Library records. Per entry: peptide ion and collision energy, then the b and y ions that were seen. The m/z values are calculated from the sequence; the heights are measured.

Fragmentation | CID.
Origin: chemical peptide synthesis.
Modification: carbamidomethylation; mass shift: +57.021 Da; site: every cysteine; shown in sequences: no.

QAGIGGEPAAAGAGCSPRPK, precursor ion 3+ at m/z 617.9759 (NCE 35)
257.124 | 10 <b3>
370.208 | 30 <b4>
465.235 | 20 <y9^2>
497.319 | 20 <y4>
500.753 | 20 <y10^2>
584.352 | 20 <y5>
684.838 | 40 <y14^2>
713.349 | 190 <y15^2>
741.860 | 999 <y16^2>
744.382 | 20 <y6>
798.402 | 40 <y17^2>
801.404 | 30 <y7>
826.912 | 170 <y18^2>
853.407 | 20 <b19^2>
862.431 | 20 <y19^2>
929.462 | 10 <y9>

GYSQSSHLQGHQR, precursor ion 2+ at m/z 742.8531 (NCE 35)
221.092 | 34 <b2>
303.178 | 207 <y2>
308.124 | 80 <b3>
436.183 | 23 <b4>
438.233 | 46 <y7^2>
440.236 | 80 <y3>
481.749 | 103 <y8^2>
494.728 | 34 <b9^2>
497.258 | 896 <y4>
523.215 | 34 <b5>
525.265 | 80 <y9^2>
589.295 | 69 <y10^2>
591.768 | 46 <b11^2>
625.316 | 919 <y5>
632.811 | 999 <y11^2>
655.797 | 126 <b12^2>
714.342 | 149 <y12^2>
738.401 | 230 <y6>
747.306 | 34 <b7>
860.390 | 597 <b8>
875.459 | 632 <y7>
962.492 | 413 <y8>
988.448 | 505 <b9>
1045.470 | 115 <b10>
1049.524 | 459 <y9>
1177.582 | 57 <y10>
1182.529 | 253 <b11>
1264.614 | 46 <y11>
1310.587 | 230 <b12>

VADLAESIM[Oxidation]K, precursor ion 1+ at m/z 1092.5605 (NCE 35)
399.224 | 60 <b4>
407.232 | 120 <y3>
470.261 | 170 <b5>
494.264 | 859 <y4>
599.304 | 200 <b6>
623.307 | 420 <y5>
686.336 | 330 <b7>
694.344 | 260 <y6>
799.420 | 559 <b8>
807.428 | 999 <y7>
922.455 | 310 <y8>
946.455 | 180 <b9>
993.492 | 50 <y9>

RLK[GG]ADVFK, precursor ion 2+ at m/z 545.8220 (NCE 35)
294.181 | 250 <y2>
393.250 | 649 <y3>
399.235 | 50 <b6^2>
467.771 | 30 <y7^2>
472.769 | 40 <b7^2>
508.277 | 120 <y4>
512.330 | 40 <b3>
579.314 | 30 <y5>
583.367 | 50 <b4>
698.394 | 999 <b5>
797.463 | 490 <b6>
821.452 | 10 <y6>
934.536 | 20 <y7>
944.531 | 589 <b7>

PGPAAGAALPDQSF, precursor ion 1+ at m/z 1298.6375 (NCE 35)
394.208 | 20 <b5>
451.230 | 20 <b6>
522.267 | 100 <b7>
593.304 | 460 <b8>
706.388 | 999 <b9>
777.378 | 30 <y7>
803.441 | 30 <b10>
848.415 | 20 <y8>
905.436 | 50 <y9>
918.468 | 380 <b11>
976.473 | 40 <y10>
1046.526 | 120 <b12>
1133.559 | 130 <b13>
1144.563 | 240 <y12>
1201.585 | 40 <y13>

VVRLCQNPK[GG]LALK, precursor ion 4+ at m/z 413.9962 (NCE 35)
147.113 | 80 <y1>
199.144 | 60 <b2>
222.663 | 10 <y4^2>
260.197 | 120 <y2>
314.684 | 20 <b5^2>
331.234 | 190 <y3>
342.542 | 20 <y8^3>
343.732 | 10 <y5^2>
355.245 | 40 <b3>
378.713 | 70 <b6^2>
392.258 | 719 <y6^2>
395.885 | 40 <y9^3>
403.889 | 310 <b9^3>
435.734 | 200 <b7^2>
441.584 | 80 <b10^3>
444.318 | 490 <y4>
449.279 | 40 <y7^2>
465.263 | 60 <b11^3>
468.329 | 20 <b4>
484.261 | 100 <b8^2>
485.614 | 799 <y11^3>
502.957 | 90 <b12^3>
513.309 | 579 <y8^2>
518.636 | 999 <y12^3>
593.324 | 10 <y9^2>
605.330 | 40 <b9^2>
628.360 | 30 <b5>
649.866 | 20 <y10^2>
661.872 | 20 <b10^2>
686.456 | 10 <y5>
697.390 | 60 <b11^2>
756.419 | 30 <b6>
783.509 | 20 <y6>
870.461 | 50 <b7>

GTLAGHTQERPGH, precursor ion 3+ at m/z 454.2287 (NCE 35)
156.077 | 30 <y1>
159.076 | 10 <b2>
310.151 | 20 <y3>
343.198 | 10 <b4>
400.219 | 140 <b5>
412.704 | 20 <y7^2>
448.217 | 999 <b9^2>
466.252 | 50 <y4>
481.234 | 30 <y8^2>
509.744 | 110 <y9^2>
526.268 | 60 <b10^2>
545.263 | 180 <y10^2>
601.805 | 250 <y11^2>
603.305 | 90 <b12^2>

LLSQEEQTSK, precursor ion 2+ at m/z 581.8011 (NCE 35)
227.175 | 170 <b2>
234.145 | 30 <y2>
314.207 | 30 <b3>
335.193 | 70 <y3>
425.201 | 10 <y7^2>
442.266 | 40 <b4>
463.251 | 70 <y4>
468.717 | 320 <y8^2>
525.259 | 70 <y9^2>
571.309 | 50 <b5>
592.294 | 110 <y5>
700.351 | 30 <b6>
721.336 | 210 <y6>
828.410 | 40 <b7>
849.395 | 110 <y7>
929.457 | 30 <b8>
936.427 | 999 <y8>
1016.490 | 30 <b9>
1049.511 | 20 <y9>

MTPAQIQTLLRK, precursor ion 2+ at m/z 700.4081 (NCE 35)
303.214 | 20 <y2>
416.298 | 20 <y3>
500.319 | 10 <y8^2>
529.382 | 20 <y4>
535.838 | 10 <y9^2>
584.364 | 999 <y10^2>
627.355 | 20 <b11^2>
630.430 | 40 <y5>
634.888 | 50 <y11^2>
642.328 | 10 <b6>
758.488 | 70 <y6>
871.572 | 70 <y7>
999.631 | 30 <y8>
1070.668 | 10 <y9>
1167.721 | 70 <y10>

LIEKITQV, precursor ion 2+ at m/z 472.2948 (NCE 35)
227.175 | 370 <b2>
246.145 | 120 <y2>
347.193 | 70 <y3>
349.726 | 10 <b6^2>
356.218 | 50 <b3>
359.211 | 30 <y6^2>
413.755 | 529 <b7^2>
415.753 | 50 <y7^2>
460.277 | 30 <y4>
484.313 | 30 <b4>
588.372 | 90 <y5>
597.397 | 90 <b5>
698.445 | 150 <b6>
717.414 | 999 <y6>
826.503 | 250 <b7>
830.498 | 40 <y7>

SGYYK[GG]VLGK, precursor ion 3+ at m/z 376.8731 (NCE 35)
145.061 | 140 <b2>
147.113 | 80 <y1>
159.113 | 60 <y3^2>
204.134 | 629 <y2>
208.647 | 60 <y4^2>
308.124 | 270 <b3>
317.218 | 999 <y3>
329.716 | 280 <y5^2>
357.166 | 320 <b5^2>
406.701 | 150 <b6^2>
411.248 | 699 <y6^2>
416.287 | 669 <y4>
463.243 | 280 <b7^2>
471.187 | 300 <b4>
491.753 | 50 <b8^2>
492.779 | 959 <y7^2>
521.290 | 310 <y8^2>
658.425 | 40 <y5>
713.325 | 80 <b5>
812.394 | 130 <b6>

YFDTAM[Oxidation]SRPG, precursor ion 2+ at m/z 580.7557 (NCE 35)
173.092 | 170 <y2>
311.139 | 310 <b2>
329.193 | 80 <y3>
416.225 | 270 <y4>
426.166 | 240 <b3>
494.713 | 280 <b8^2>
499.224 | 80 <y9^2>
527.214 | 150 <b4>
543.240 | 60 <b9^2>
563.261 | 390 <y5>
598.251 | 100 <b5>
634.298 | 240 <y6>
735.345 | 290 <y7>
745.286 | 100 <b6>
832.318 | 90 <b7>
850.372 | 999 <y8>
988.419 | 849 <b8>
997.441 | 30 <y9>

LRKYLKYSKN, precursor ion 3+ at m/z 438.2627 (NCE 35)
133.061 | 40 <y1>
135.600 | 20 <b2^2>
261.156 | 20 <y2>
270.192 | 20 <b2>
281.179 | 30 <b4^2>
320.177 | 40 <y5^2>
337.721 | 50 <b5^2>
348.188 | 50 <y3>
376.719 | 40 <y6^2>
398.287 | 60 <b3>
401.769 | 430 <b6^2>
458.250 | 50 <y7^2>
483.300 | 110 <b7^2>
511.251 | 240 <y4>
522.298 | 10 <y8^2>
526.816 | 80 <b8^2>
561.351 | 50 <b4>
590.864 | 999 <b9^2>
600.348 | 350 <y9^2>
639.346 | 50 <y5>
674.435 | 180 <b5>
802.530 | 30 <b6>